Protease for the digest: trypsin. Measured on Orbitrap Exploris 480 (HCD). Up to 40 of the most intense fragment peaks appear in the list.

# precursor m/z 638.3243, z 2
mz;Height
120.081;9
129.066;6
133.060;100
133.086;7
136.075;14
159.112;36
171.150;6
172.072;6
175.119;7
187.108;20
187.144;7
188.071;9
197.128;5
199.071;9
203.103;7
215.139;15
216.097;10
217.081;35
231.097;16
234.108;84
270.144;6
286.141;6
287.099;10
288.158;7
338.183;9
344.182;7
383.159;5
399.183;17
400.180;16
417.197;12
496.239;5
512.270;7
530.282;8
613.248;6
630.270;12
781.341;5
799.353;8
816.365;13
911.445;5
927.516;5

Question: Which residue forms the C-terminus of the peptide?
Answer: Asparagine, N.

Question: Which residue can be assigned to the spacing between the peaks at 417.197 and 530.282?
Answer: For a gap of 113.085, the match is leucine or isoleucine (L/I), with residue mass 113.084.

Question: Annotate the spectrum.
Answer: y1+ +N (133.060), y2+ +T (234.108), b2+ +SV (187.108), b3+ +T (288.158), b4+ +E (417.197), b5+ +L (530.282), b8+ +NGD (816.365), y2-H2O+ (216.097), y2-NH3+ (217.081), b3-H2O+ (270.144), b4-H2O+ (399.183), b5-H2O+ (512.270), b8-NH3+ (799.353), b9-H2O+ (911.445), a2+ (159.112), int. NG (172.072), int. IT-CO (187.144), int. IT-H2O (197.128), int. TE-CO (203.103), int. IT (215.139), int. TE (231.097), int. GDI (286.141), int. NGD (287.099), int. TEL (344.182), int. LNGD (400.180)

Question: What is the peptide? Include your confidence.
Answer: {"SVTELNGDIITN": 0.99}

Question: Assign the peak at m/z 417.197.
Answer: m/z 417.197 is b4+: the first 4 residues (SVTE), charge 1+.

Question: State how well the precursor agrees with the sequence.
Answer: Calculation gives m/z 638.3250, hence an error of -1.1 ppm.